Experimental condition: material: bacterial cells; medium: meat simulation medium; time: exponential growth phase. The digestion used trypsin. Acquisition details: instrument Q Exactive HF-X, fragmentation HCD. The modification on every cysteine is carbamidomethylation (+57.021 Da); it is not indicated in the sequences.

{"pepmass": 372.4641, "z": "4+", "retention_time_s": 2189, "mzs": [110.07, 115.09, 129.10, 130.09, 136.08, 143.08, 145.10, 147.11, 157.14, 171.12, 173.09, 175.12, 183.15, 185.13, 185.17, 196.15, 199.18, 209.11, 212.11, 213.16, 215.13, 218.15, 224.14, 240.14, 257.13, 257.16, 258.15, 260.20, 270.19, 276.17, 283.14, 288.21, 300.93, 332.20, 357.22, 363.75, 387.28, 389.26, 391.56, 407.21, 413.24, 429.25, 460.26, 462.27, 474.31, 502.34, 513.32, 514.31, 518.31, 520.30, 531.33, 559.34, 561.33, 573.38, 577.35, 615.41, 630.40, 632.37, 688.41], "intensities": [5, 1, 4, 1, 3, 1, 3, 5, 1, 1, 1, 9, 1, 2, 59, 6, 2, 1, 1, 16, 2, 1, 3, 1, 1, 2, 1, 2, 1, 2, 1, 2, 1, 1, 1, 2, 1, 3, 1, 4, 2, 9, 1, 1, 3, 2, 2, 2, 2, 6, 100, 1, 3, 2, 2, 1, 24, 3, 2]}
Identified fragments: imm. H = 110.07; a2 = 145.10; b2 = 173.09; y1 = 175.12; y2 = 288.21; y3 = 389.26; y10+++ = 391.56; y7++ = 413.24; y4 = 502.34; y9++ = 518.31; y5 = 573.38; y6 = 688.41
Putative IDs:
  TAAAHPIHDALTLR	strong
PTMs: none
Monoisotopic mass: 1485.8052 Da
Intensity explained: 10%
Bonds covered: 10 of 13
Observed mass: 1485.827 Da